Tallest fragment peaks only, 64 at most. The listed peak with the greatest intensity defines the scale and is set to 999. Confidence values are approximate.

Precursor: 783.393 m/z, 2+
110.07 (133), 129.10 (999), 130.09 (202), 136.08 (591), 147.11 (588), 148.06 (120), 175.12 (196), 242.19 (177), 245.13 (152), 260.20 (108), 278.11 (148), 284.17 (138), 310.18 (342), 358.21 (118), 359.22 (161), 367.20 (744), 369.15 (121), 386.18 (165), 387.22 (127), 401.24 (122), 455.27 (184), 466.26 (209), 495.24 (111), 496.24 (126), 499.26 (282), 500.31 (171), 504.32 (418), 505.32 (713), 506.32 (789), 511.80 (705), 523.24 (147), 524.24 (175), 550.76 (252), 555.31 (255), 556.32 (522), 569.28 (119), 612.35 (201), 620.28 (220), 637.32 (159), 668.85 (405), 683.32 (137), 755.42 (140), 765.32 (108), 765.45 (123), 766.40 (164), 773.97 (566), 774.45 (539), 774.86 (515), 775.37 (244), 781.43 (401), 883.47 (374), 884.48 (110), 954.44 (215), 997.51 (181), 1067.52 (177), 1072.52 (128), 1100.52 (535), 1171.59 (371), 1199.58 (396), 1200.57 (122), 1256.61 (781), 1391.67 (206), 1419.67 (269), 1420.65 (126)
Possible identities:
#1 NDRIIGDVNCVGYK (99%)
Mods: none
Elemental formula: C66H108N20O22S
Calculated mass: 1564.7668 Da
Bonds covered: 10 of 13
Stretches of unproven order: N1-D2, G6-V8
Peak labels:
129.10 → y1-H2O
130.09 → y1-NH3
136.08 → immonium Y
147.11 → y1
310.18 → y2
367.20 → y3
369.15 → b3-NH3
386.18 → b3
466.26 → y4
499.26 → b4
550.76 → b10²⁺
569.28 → y5
612.35 → b5
668.85 → y12²⁺
683.32 → y6
883.47 → b8
954.44 → y9
997.51 → b9
1067.52 → y10
1072.52 → a10
1100.52 → b10
1171.59 → a11
1199.58 → b11
1256.61 → b12
1391.67 → a13
1419.67 → b13

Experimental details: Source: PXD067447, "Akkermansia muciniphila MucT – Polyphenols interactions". The sample was obtained from Akkermansia muciniphila ATCC BAA-835. Sample details: strain: MucT (ATCC BAA-835); material: cells; medium: basal medium; treatment: vehicle control; time: 21 h. Protease used: trypsin. Which instrument and fragmentation? Orbitrap Exploris 480 and HCD.